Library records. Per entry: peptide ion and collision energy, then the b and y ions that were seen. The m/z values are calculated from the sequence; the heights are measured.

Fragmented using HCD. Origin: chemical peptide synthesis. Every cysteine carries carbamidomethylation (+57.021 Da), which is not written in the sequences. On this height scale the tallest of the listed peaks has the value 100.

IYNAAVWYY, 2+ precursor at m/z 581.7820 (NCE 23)
818.420=30 <b(7)>; 632.340=31 <b(6)>; 533.272=14 <b(5)>; 531.224=29 <y(3)>; 391.198=5 <b(3)>; 345.145=44 <y(2)>
277.155=4 <b(2)>; 182.081=100 <y(1)>

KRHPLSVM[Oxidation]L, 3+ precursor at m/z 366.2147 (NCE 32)
818.500=6 <b(7)>; 719.431=10 <b(6)>; 632.399=14 <b(5)>; 519.315=2 <b(4)>; 483.271=8 <b(8)^2+>; 422.262=30 <b(3)>
409.753=100 <b(7)^2+>; 360.219=68 <b(6)^2+>; 316.703=30 <b(5)^2+>; 285.203=20 <b(2)>; 279.137=2 <y(2)>; 260.161=6 <b(4)^2+>
211.635=19 <b(3)^2+>; 132.102=35 <y(1)>

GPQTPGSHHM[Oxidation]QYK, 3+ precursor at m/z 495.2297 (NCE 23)
859.388=5 <y(6)>; 665.304=45 <y(11)^2+>; 601.275=100 <y(10)^2+>; 550.751=100 <y(9)^2+>; 384.188=15 <b(4)>; 283.140=6 <b(3)>
155.081=15 <b(2)>

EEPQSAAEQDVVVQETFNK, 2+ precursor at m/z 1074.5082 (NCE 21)
1664.813=4 <y(15)>; 1506.743=12 <y(13)>; 1435.706=10 <y(12)>; 1382.643=5 <b(13)>; 1306.664=7 <y(11)>; 1283.575=4 <b(12)>
1184.507=5 <b(11)>; 1178.605=5 <y(10)>; 964.510=8 <y(8)>; 945.466=100 <y(17)^2+>; 865.441=10 <y(7)>; 766.373=7 <y(6)>
713.310=4 <b(7)>; 638.314=6 <y(5)>